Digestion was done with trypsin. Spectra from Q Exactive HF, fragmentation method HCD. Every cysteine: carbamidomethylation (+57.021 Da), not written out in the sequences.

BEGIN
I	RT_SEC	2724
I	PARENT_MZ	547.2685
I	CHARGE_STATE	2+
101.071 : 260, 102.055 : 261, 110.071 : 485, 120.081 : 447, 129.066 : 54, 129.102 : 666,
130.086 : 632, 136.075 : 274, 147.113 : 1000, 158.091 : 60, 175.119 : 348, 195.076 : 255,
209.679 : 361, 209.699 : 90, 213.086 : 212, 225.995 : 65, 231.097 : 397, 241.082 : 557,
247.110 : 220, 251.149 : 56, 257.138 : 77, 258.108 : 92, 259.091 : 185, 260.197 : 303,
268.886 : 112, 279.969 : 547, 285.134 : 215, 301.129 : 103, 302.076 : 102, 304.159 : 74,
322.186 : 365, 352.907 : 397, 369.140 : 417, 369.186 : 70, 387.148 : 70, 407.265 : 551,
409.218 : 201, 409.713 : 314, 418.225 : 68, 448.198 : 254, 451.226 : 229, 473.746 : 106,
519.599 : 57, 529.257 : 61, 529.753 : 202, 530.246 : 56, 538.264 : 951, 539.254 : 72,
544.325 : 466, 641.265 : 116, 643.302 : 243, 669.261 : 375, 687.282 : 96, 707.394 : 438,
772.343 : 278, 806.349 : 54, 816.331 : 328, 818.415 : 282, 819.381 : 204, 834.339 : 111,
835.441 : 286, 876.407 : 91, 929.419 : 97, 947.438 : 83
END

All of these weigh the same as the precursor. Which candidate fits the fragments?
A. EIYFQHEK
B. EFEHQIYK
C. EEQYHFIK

Best fit: C
A count of matched b and y ions gives 2 for A, 3 for B and 12 for C.

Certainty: firm, 99%
Peak labels: 101.071 is Q immonium, 102.055 is a1, 110.071 is H immonium, 120.081 is F immonium, 129.102 is y1-H2O, 130.086 is y1-NH3, 136.075 is Y immonium, 147.113 is y1, 231.097 is a2, 241.082 is b2-H2O, 257.138 is HF-CO internal, 258.108 is EQ internal, 259.091 is b2, 260.197 is y2, 285.134 is HF internal, 301.129 is YH internal, 369.140 is b3-H2O, 387.148 is b3, 407.265 is y3, 409.713 is y6-NH3++, 418.225 is y6++, 448.198 is YHF internal, 473.746 is y7-H2O++, 538.264 is precursor-H2O++, 544.325 is y4, 669.261 is b5-H2O, 687.282 is b5, 707.394 is y5, 806.349 is a6, 816.331 is b6-H2O, 818.415 is y6-NH3, 834.339 is b6, 835.441 is y6, 929.419 is b7-H2O, 947.438 is b7